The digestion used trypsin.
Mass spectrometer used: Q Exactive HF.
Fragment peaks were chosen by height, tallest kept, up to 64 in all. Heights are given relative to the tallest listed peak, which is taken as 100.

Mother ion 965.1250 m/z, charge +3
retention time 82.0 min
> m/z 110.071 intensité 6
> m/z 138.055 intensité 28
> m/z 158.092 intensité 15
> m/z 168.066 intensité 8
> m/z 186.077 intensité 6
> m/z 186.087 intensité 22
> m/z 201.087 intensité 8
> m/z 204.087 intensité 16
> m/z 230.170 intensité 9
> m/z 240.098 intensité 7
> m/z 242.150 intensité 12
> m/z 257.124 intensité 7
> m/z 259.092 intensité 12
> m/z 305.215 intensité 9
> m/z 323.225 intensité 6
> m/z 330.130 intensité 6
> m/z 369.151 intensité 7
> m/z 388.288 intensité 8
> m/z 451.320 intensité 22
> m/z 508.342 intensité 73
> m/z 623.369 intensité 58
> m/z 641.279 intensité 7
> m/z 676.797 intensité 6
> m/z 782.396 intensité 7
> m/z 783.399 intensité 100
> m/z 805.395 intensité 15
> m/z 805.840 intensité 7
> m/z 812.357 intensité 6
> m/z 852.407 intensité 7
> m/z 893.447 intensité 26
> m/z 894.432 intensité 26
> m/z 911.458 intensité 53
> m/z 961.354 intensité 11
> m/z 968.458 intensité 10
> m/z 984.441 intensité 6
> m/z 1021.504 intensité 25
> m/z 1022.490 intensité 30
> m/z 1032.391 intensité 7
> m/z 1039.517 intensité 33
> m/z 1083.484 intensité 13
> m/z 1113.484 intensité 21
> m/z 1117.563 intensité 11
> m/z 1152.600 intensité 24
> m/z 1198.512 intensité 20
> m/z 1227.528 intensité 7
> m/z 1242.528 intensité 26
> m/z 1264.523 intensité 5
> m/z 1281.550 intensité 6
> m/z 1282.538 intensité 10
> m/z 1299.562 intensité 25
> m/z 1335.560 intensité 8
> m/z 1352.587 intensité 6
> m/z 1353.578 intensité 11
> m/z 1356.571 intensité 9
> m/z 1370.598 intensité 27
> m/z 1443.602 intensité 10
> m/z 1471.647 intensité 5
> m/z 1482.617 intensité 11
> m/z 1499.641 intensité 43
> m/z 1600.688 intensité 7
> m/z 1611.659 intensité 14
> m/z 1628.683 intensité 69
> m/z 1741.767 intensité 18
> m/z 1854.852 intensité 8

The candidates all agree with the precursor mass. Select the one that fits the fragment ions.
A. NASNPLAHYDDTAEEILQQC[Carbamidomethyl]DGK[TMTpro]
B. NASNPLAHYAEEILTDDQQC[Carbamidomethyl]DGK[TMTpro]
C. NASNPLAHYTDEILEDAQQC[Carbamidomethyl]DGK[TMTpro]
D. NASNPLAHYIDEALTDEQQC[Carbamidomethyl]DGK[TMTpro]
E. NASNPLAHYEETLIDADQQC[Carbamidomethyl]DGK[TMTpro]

Result: A, NASNPLAHYDDTAEEILQQC[Carbamidomethyl]DGK[TMTpro]. Number of matched b and y ions: 18 for A, 11 for B, 10 for C, 10 for D and 10 for E.

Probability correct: 0.99
Explained peaks: imm H 110.071, a(2)+ 158.092, b(2)+ 186.087, internal AE 201.087, internal LQ 242.150, internal QQ 257.124, internal EE 259.092, whole tag 305.215, internal AEE 330.130, b(4)-H2O+ 369.151, y(1)+ 451.320, y(2)+ 508.342, y(3)+ 623.369, b(12)-H2O++ 641.279, b(13)-H2O++ 676.797, y(4)+ 783.399, b(8)+ 805.395, b(15)-H2O++ 805.840, y(5)-H2O+ 893.447, y(5)-NH3+ 894.432, y(5)+ 911.458, b(9)+ 968.458, y(6)-H2O+ 1021.504, y(6)-NH3+ 1022.490, y(6)+ 1039.517, b(10)+ 1083.484, y(7)+ 1152.600, b(11)+ 1198.512, b(12)-H2O+ 1281.550, b(12)-NH3+ 1282.538, b(12)+ 1299.562, b(13)-H2O+ 1352.587, b(13)-NH3+ 1353.578, b(13)+ 1370.598, a(14)+ 1471.647, b(14)-NH3+ 1482.617, b(14)+ 1499.641, a(15)+ 1600.688, b(15)-NH3+ 1611.659, b(15)+ 1628.683, b(16)+ 1741.767, b(17)+ 1854.852